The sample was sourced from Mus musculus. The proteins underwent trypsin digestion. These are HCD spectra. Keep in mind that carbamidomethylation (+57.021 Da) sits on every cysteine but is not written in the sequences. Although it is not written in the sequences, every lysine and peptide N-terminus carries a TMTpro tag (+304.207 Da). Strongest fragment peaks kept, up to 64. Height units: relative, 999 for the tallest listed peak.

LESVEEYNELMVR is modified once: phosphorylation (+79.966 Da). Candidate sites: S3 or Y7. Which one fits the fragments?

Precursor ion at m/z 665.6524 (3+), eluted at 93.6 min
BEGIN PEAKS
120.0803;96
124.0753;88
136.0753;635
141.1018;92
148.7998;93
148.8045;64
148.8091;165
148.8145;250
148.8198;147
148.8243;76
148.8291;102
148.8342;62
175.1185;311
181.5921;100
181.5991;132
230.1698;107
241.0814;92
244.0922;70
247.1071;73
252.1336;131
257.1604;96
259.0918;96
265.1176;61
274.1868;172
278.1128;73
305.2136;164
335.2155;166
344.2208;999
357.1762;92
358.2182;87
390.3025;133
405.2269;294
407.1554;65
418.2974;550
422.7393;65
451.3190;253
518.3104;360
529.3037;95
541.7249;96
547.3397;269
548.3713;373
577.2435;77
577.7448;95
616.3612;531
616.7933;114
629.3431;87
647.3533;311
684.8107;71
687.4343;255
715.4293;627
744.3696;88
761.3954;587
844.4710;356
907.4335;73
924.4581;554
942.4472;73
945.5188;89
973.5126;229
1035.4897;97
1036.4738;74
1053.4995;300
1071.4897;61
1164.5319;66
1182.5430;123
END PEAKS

Result: site S3, LES[+79.9663]VEEYNELMVR. There is a fit between y7 at 924.4581, y8 at 1053.4995 and y9 at 1182.5430 and S3, and none between y7 at 924.4581, y8 at 1053.4995 and y9 at 1182.5430 and Y7.

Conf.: 0.99
Labelled peaks: 136.0753 -> imm Y; 175.1185 -> y1; 241.0814 -> int(EE-H2O); 244.0922 -> int(NE); 257.1604 -> y2-NH3; 259.0918 -> int(EE); 274.1868 -> y2; 278.1128 -> int(YN); 305.2136 -> intact tag; 357.1762 -> int(NEL); 390.3025 -> a1; 405.2269 -> y3; 407.1554 -> int(EYN); 418.2974 -> b1; 518.3104 -> y4; 547.3397 -> b2; 616.3612 -> b3-H3PO4; 629.3431 -> y5-H2O; 647.3533 -> y5; 715.4293 -> b4-H3PO4; 744.3696 -> y6-NH3; 761.3954 -> y6; 844.4710 -> b5-H3PO4; 907.4335 -> y7-NH3; 924.4581 -> y7; 942.4472 -> b5; 973.5126 -> b6-H3PO4; 1035.4897 -> y8-H2O; 1036.4738 -> y8-NH3; 1053.4995 -> y8; 1071.4897 -> b6; 1164.5319 -> y9-H2O; 1182.5430 -> y9